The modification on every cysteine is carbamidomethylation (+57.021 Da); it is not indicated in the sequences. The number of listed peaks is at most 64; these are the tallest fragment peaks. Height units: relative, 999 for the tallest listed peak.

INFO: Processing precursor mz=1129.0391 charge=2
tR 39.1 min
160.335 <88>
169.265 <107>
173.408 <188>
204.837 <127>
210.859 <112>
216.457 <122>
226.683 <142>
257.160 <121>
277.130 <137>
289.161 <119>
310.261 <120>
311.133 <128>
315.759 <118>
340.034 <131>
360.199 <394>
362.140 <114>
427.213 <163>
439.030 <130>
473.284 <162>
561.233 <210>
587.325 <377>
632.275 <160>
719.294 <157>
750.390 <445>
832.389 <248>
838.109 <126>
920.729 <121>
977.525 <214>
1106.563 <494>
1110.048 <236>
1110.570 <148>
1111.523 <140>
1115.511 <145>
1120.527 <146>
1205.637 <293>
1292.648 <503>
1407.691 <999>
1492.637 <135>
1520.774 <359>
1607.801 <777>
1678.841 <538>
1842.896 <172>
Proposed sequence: EAQSYASIDSVQ(deam)NLYNLANR [0.98]
Chemical formula: C96H149N27O36 | Theoretical neutral mass: 2256.0659 Da | Share of listed intensity explained: 68% | Bond coverage: 13 of 19 | Taxon: Ferrimicrobium acidiphilum | Measured neutral mass: 2256.064 Da | Order taken from the database: E1-Y5, N13-L14, N19-R20
Peak annotations: 289.161 y2, 360.199 y3, 473.284 y4, 587.325 y5, 750.390 y6, 977.525 y8, 1106.563 y9, 1205.637 y10, 1292.648 y11, 1407.691 y12, 1520.774 y13, 1607.801 y14, 1678.841 y15, 311.133 b3-H2O, 561.233 b5-H2O, 632.275 b6-H2O, 719.294 b7-H2O, 832.389 b8-H2O, 1120.527 prec-NH3²⁺

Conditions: Material from Ferrimicrobium acidiphilum DSM 19497 was analysed. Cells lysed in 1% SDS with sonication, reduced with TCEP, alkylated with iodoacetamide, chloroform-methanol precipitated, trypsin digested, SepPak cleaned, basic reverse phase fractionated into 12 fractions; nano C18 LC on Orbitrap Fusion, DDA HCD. Recorded for this sample: strain: DSM 19497; material: cells. Enzyme used for proteolysis: trypsin. The measurements used Orbitrap Fusion as the mass spectrometer and HCD for fragmentation.